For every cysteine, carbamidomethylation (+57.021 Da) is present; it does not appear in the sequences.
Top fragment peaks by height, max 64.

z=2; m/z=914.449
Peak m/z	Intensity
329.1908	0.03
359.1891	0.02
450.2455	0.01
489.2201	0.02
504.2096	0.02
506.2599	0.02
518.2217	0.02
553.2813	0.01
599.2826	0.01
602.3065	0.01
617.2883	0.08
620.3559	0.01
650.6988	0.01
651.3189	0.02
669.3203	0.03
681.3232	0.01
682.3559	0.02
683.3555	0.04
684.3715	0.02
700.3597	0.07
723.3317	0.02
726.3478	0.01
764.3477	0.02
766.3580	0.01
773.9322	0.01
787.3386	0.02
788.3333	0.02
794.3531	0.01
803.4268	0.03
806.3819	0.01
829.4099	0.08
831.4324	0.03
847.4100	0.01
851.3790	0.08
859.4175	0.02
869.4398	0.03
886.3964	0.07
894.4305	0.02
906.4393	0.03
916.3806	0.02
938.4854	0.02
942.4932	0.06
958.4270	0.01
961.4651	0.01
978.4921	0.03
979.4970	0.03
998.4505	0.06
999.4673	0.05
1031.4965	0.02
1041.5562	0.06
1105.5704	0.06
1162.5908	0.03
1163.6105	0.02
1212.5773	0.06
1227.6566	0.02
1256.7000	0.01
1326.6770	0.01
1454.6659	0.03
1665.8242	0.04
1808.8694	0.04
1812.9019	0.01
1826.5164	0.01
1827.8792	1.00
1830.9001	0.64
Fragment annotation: 682.3559 [y6-H2O], 700.3597 [y6], 723.3317 [b5-CH4SO], 787.3386 [b5], 829.4099 [y7], 886.3964 [b6], 942.4932 [y8], 999.4673 [b7], 1041.5562 [y9], 1827.8792 [prec]
Candidate: YM(ox)DFK(hib)VIEGSFVYK, tentative
Precursor neutral mass: 1826.883 Da

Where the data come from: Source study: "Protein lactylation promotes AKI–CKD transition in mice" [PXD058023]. Sampled organism(s): Mus musculus. Experimental condition: material: kidney. The protein sample was treated with trypsin for digestion. The measurements were made on timsTOF Pro. The peak lists were processed by MaxQuant, which moves fragments of known charge to their 1+ m/z.